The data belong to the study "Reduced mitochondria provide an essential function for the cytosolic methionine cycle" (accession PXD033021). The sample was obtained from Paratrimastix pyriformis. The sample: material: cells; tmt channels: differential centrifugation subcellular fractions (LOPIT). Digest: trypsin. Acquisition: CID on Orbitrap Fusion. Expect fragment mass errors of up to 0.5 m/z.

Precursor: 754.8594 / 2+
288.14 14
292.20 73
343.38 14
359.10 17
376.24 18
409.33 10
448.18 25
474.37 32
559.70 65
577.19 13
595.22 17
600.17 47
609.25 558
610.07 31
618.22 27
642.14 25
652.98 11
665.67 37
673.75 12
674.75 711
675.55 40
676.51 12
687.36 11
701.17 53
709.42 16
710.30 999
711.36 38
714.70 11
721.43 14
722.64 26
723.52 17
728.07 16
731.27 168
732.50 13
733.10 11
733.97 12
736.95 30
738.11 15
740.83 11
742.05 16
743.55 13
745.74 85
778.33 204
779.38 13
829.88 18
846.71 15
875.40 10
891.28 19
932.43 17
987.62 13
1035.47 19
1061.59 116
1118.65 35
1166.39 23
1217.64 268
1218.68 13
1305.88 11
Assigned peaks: y3 (292.20) | y5 (448.18) | b2 (474.37) | b4-H2O (600.17) | b4 (618.22) | y8 (731.27) | precursor-H2O²⁺ (745.74) | b5 (778.33) | b5+i (779.38) | b8 (1061.59) | b9 (1118.65) | y12 (1166.39) | b10 (1217.64) | b10+i (1218.68)
Ranked matches:
1) [TMT6plex]-LMGSC[Carbamidomethyl]PGEGVMAA - high
PTMs: a TMT 6/10/11-plex tag on the N-terminus and carbamidomethylation on C5
Precursor mass error: +0.4 ppm
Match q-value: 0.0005
Taxon: Paratrimastix pyriformis
Measured neutral mass: 1507.704 Da
Order not shown by the fragments: G3-S4, P6-E8, M11-A13